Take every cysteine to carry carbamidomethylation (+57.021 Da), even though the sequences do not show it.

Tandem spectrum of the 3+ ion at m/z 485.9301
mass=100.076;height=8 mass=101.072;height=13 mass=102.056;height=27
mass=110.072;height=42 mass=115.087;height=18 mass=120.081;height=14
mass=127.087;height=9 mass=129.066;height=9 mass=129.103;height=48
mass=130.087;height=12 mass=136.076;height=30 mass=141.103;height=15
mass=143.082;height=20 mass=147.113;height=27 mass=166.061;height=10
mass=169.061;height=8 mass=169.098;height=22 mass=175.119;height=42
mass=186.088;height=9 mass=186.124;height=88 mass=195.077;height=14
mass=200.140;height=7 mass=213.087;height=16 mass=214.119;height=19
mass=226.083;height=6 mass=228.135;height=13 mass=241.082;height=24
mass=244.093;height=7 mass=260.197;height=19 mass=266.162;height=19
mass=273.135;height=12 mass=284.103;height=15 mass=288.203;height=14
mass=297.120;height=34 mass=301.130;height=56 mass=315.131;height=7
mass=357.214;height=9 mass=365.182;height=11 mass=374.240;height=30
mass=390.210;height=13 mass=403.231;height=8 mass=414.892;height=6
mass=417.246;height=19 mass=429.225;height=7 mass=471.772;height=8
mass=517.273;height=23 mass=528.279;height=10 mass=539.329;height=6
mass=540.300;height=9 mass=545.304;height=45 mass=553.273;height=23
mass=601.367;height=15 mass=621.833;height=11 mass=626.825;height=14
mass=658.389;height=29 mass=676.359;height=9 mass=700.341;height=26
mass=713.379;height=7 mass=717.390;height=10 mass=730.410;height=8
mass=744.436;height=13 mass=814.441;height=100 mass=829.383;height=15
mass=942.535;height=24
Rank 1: NVYHKPSINLDR - 0.99
Elemental formula: C64H102N20O19
Calculated mass: 1454.7630 Da
Precursor mass error: +3.7 ppm
Backbone bonds with an ion: 8 of 11
Protein match: Large ribosomal subunit protein uL15 (LOC116293850, A0A6P8HX90)
Precursor neutral mass: 1454.768 Da
Order not shown by the fragments: N1-V2, S7-I8, L10-D11
Identified fragments:
  110.072 imm(H)
  136.076 imm(Y)
  175.119 y1
  186.124 a2
  214.119 b2
  403.231 y3
  414.892 y10+++
  429.225 internal-YHK
  471.772 y8++
  517.273 y4
  540.300 y9++
  621.833 y10++
  717.390 y6
  814.441 y7
  942.535 y8

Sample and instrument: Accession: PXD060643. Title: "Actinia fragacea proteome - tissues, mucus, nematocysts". Organism: Actinia fragacea. Sample details: extract: SDT buffer protein extract, trypsin digest. Proteolysis: trypsin. Fragmentation by HCD; spectra measured on Q Exactive HF.